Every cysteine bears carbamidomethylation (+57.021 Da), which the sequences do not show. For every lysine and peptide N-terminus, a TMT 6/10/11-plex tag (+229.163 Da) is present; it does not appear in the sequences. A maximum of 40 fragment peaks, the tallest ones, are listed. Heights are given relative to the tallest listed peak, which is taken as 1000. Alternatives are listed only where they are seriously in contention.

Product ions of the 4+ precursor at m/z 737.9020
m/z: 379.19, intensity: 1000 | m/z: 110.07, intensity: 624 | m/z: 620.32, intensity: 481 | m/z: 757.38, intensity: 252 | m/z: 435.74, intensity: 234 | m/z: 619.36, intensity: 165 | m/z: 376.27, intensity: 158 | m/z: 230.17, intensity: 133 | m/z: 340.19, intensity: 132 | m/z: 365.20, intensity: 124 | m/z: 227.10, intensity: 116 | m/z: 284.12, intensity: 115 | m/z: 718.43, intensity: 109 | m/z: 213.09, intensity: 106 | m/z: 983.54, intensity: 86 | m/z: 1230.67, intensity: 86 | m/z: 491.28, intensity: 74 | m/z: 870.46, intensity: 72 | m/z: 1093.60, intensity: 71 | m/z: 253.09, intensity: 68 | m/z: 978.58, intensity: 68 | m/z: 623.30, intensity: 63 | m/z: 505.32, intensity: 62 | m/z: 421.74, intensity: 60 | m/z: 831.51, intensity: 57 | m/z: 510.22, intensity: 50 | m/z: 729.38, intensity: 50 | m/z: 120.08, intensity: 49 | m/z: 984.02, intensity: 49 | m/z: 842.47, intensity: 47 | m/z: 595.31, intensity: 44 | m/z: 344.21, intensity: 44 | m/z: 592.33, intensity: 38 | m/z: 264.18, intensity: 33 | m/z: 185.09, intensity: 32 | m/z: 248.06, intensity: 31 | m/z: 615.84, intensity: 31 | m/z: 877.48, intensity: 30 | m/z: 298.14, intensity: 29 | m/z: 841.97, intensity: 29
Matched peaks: 376.27 = y1 +K, 505.32 = y2 +E, 619.36 = y3 +N, 718.43 = y4 +V, 831.51 = y5 +L, 978.58 = y6 +F, 1093.60 = y7 +D, 1230.67 = y8 +H, 615.84 = y8++, 841.97 = y12++, 877.48 = y13++ +A, 344.21 = b1 +N, 491.28 = b2 +F, 620.32 = b3 +E, 757.38 = b4 +H, 379.19 = b4++, 870.46 = b5 +L, 435.74 = b5++, 592.33 = a3, 729.38 = a4, 842.47 = a5, 983.54 = prec+++, 185.09 = int(PD-CO), 213.09 = int(PD), 227.10 = int(PE), 253.09 = int(HD), 284.12 = int(PDA), 298.14 = int(APE), 340.19 = int(PEL), 510.22 = int(PDAPE), 623.30 = int(PDAPEL), 110.07 = imm(H), 120.08 = imm(F), 230.17 = intact tag
Proposed sequence: NFEHLIPDAPELIHDFLVNEK, probability 0.99
Mods: only the fixed ones | Formula: C131[13C]8H212N30[15N]2O38 | Calculated mass: 2947.5849 Da | Error: -2.0 ppm | Backbone bonds with an ion: 15 of 20 | Organism: Mus musculus | Neutral mass: 2947.579 Da | Residues the ladder does not order: I6-D8, P10-I13

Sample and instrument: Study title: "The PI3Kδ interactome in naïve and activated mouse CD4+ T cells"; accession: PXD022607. Taxonomy: Mus musculus. Proteolytic enzyme: trypsin. Acquisition details: instrument Q Exactive Plus, fragmentation HCD.